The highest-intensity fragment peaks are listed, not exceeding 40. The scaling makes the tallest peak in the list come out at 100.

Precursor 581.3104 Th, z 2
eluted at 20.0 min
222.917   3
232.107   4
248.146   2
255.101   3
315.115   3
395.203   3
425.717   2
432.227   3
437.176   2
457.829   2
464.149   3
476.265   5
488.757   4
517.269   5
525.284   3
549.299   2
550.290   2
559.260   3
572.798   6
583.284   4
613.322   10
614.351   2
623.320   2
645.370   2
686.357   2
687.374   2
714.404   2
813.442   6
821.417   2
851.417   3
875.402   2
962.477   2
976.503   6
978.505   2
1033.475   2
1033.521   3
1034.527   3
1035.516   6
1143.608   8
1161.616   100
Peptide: KGYTVHGMLR - 0.99
Chemical formula: C51H84N16O13S | Precursor error: -5.3 ppm | Cleavages seen: 5 of 9 | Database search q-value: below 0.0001 | Precursor neutral mass: 1160.606 Da | Cleavage: one end was not made by the enzyme | Order not fixed by the main ion series: T4-V5, G7-R10
Annotation: {"int TVHG": 395.203, "b4-H2O": 432.227, "y4": 476.265, "y8 2+": 488.757, "y9 2+": 517.269, "b5": 549.299, "prec-NH3 2+": 572.798, "y5": 613.322, "b6": 686.357, "y7": 813.442, "y8": 976.503, "y9": 1033.521, "y9 M+1": 1034.527, "prec": 1161.616}

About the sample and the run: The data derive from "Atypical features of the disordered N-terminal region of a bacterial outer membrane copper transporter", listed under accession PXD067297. Sample: Caulobacter vibrioides NA1000. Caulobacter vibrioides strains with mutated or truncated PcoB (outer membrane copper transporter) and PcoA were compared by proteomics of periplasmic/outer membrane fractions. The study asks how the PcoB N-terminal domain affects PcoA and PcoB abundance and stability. Sample conditions: strain: NA1000; medium: PYE. Proteins were proteolysed with trypsin. Instrument: timsTOF Pro.